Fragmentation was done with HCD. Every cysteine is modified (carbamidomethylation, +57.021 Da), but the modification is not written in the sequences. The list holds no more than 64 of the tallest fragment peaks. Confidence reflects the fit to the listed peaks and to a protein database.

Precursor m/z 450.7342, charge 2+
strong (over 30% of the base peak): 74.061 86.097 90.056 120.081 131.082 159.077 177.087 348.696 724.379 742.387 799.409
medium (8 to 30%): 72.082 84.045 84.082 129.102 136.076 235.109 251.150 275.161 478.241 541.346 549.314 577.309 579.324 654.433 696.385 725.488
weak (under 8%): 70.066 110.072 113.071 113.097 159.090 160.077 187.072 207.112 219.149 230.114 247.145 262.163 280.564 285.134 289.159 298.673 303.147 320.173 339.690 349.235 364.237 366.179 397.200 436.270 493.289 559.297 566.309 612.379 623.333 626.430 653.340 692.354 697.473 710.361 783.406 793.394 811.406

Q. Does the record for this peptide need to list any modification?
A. None.

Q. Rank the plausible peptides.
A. TGYRVFSA (prob. 99%)

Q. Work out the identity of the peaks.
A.
90.056 y1 +A
177.087 y2 +S
579.324 y5 +RVF
742.387 y6 +Y
799.409 y7 +G
159.077 b2 +TG
478.241 b4 +YR
577.309 b5 +V
289.159 b5^2+
724.379 b6 +F
811.406 b7 +S
559.297 b5-18
793.394 b7-18
397.200 b7-18^2+
74.061 a1
131.082 a2
549.314 a5
696.385 a6
207.112 internal FS-28
219.149 internal VF-28
235.109 internal FS
247.145 internal VF
320.173 internal YR
566.309 internal YRVF
72.082 Imm-V
120.081 Imm-F
136.076 Imm-Y

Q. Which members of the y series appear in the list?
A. y1, y2, y5, y6 and y7.

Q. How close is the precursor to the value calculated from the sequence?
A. The error is +4.1 ppm relative to the theoretical m/z of 450.7323.